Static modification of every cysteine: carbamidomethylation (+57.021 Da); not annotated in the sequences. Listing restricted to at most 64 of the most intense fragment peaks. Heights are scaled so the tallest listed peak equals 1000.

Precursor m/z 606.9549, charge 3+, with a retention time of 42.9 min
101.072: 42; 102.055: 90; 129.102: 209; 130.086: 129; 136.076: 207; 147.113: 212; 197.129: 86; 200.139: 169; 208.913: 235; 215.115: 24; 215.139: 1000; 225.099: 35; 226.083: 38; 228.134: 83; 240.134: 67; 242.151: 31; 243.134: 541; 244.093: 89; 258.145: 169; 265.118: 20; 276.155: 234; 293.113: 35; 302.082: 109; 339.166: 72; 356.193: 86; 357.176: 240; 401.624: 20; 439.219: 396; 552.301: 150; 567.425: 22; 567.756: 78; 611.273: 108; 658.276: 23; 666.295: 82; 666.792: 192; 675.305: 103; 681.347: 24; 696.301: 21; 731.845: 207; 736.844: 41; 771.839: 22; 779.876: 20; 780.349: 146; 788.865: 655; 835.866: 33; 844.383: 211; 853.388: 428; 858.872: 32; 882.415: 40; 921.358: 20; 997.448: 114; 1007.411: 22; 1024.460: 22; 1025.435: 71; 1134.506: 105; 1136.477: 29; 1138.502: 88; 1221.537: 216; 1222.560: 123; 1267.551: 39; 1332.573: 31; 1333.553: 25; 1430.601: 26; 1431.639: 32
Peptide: IENLQSHDNSEIYEK
Confidence: 99%
Theoretical neutral mass: 1817.8432 Da
Bonds covered: 13 of 14
Peak assignments:
Q immonium	101.072
E immonium	102.055
y1-H2O	129.102
y1-NH3	130.086
Y immonium	136.076
y1	147.113
internal-NL-CO	200.139
a2	215.139
internal-SH	225.099
internal-EN-H2O	226.083
internal-NL	228.134
internal-LQ	242.151
b2	243.134
internal-EN	244.093
y2-H2O	258.145
internal-YE-CO	265.118
y2	276.155
internal-YE	293.113
b3-H2O	339.166
internal-NLQ	356.193
b3	357.176
y3	439.219
y4	552.301
y9++	567.756
y10++	611.273
y11-H2O++	666.295
y11-NH3++	666.792
y11++	675.305
y5	681.347
y12++	731.845
y13-NH3++	780.349
y13++	788.865
y14-H2O++	844.383
y14++	853.388
y7	882.415
y8	997.448
y9	1134.506
b10	1138.502
y10	1221.537
b11	1267.551
y11-NH3	1332.573

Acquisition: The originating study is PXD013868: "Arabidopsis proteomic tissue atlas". The biological material was derived from Arabidopsis thaliana. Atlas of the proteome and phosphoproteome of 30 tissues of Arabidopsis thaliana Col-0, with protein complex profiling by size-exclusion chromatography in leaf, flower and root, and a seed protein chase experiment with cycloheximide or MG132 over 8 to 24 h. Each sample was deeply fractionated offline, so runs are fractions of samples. Conditions of this sample: strain: Columbia-0; genotype: wild type. Enzyme: trypsin. Spectra were acquired by HCD fragmentation; the instrument was Q Exactive HF.